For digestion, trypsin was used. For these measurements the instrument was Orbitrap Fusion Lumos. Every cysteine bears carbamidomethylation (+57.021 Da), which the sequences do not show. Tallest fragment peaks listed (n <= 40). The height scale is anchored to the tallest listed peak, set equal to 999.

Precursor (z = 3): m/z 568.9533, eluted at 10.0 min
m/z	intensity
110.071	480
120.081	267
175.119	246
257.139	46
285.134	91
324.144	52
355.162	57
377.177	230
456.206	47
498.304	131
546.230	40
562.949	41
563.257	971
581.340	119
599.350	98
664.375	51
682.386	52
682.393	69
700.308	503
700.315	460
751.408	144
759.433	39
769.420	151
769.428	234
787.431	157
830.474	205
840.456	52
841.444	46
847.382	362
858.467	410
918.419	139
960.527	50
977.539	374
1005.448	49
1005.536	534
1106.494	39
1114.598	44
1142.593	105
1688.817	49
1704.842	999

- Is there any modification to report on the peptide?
  No modification to report.

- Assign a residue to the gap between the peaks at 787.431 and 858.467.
  Gap of 71.036 observed, consistent with residue mass 71.037 for alanine (A).

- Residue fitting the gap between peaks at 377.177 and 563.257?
  gap=186.080; residue=tryptophan (W); residue mass=186.079

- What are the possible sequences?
  RLDLTTSAFHWSDR - 99%

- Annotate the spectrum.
  110.071,imm(H)
120.081,imm(F)
175.119,y1+
257.139,int(FH-CO)
285.134,int(FH)
324.144,int(HW)
377.177,y3+
498.304,b4+
546.230,y4-NH3+
562.949,precursor-H2O+++
563.257,y4+
581.340,b5-H2O+
599.350,b5+
682.386,b6-H2O+
700.315,y5+
759.433,a7+
769.420,b7-H2O+
787.431,b7+
830.474,a8+
840.456,b8-H2O+
841.444,b8-NH3+
847.382,y6+
858.467,b8+
918.419,y7+
977.539,a9+
1005.448,y8+
1005.536,b9+
1106.494,y9+
1114.598,a10+
1142.593,b10+
1704.842,precursor+

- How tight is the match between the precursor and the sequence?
  Compared with the calculated m/z (568.9533), the error amounts to +0.1 ppm.